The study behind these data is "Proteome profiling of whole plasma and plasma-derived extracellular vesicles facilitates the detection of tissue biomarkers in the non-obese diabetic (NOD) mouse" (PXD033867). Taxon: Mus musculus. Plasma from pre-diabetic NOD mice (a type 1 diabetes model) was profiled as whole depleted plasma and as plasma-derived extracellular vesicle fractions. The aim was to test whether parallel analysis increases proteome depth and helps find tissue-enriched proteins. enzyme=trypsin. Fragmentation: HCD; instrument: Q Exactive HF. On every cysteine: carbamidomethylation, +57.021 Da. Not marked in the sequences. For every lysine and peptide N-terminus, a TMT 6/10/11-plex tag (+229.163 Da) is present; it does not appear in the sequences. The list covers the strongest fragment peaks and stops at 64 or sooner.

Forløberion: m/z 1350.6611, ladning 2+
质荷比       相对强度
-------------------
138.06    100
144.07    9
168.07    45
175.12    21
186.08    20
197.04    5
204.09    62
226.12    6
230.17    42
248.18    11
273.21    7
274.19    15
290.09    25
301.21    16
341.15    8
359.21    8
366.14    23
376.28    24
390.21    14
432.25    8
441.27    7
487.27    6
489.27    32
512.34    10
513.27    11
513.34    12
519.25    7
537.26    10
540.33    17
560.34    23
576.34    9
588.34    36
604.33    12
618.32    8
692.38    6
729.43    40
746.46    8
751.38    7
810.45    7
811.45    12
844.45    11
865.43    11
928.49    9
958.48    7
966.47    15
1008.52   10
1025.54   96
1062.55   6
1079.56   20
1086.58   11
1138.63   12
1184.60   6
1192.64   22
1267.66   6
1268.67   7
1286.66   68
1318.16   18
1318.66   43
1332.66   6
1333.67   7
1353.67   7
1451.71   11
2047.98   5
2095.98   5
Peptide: AMGVPM[+15.9949]MGLDYSDEIN[+0.9840]QVVEVR isolated at M+1, probability 0.80; alternatively other, probability 0.20
Measured neutral mass: 2699.308 Da (M+1 peak)
Matched peaks: {"parent-CH4SO++ iso1": 1318.66, "whole tag": 230.17, "y(6)": 729.43, "b(4)": 588.34, "b(3)": 489.27, "a(4)": 560.34, "y(1)": 175.12, "parent-CH4SO++": 1318.16, "b(1)": 301.21, "y(2)": 274.19, "y(7)": 844.45, "y(9)": 1086.58, "y(12)": 1451.71, "b(2)": 432.25, "a(1)": 273.21, "b(10)-CH4SO": 1184.60, "y(18)-CH4SO": 2047.98}